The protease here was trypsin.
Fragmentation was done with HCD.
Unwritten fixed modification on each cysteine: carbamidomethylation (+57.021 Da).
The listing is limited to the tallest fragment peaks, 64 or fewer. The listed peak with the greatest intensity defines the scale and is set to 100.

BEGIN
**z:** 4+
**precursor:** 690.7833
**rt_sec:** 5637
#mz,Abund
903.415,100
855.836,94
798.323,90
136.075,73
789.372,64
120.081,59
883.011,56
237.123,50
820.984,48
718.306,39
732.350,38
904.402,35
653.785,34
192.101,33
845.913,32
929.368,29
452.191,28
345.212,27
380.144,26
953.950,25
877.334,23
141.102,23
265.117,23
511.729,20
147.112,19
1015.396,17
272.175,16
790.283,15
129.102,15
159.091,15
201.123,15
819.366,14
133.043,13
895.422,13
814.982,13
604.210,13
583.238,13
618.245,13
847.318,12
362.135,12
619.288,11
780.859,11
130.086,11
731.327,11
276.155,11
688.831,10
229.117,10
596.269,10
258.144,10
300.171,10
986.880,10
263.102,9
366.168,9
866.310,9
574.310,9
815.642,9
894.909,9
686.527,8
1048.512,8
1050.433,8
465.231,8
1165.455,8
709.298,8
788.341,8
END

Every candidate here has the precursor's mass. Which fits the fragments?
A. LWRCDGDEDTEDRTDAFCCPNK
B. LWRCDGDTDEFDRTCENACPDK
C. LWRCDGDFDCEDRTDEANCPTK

C, which is LWRCDGDFDCEDRTDEANCPTK.

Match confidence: firm
Annotated peaks: {"y14++": 855.836, "y13++": 798.323, "imm. F": 120.081, "y21+++": 883.011, "y20+++": 820.984, "y12++": 718.306, "y11++": 653.785, "y15++": 929.368, "b7++": 452.191, "y3": 345.212, "y1": 147.112, "y17++": 1015.396, "a2": 272.175, "y1-H2O": 129.102, "imm. W": 159.091, "y7": 819.366, "imm. C(cam)": 133.043, "b9++": 583.238, "int(WRCD)": 618.245, "y14-NH3++": 847.318, "y5": 619.288, "y1-NH3": 130.086, "b5": 731.327, "y10++": 596.269, "b2": 300.171, "y16++": 986.880, "int(DF)": 263.102, "b5++": 366.168, "p-NH3++++": 686.527, "b8": 1050.433, "b9": 1165.455, "y12-H2O++": 709.298, "b6": 788.341}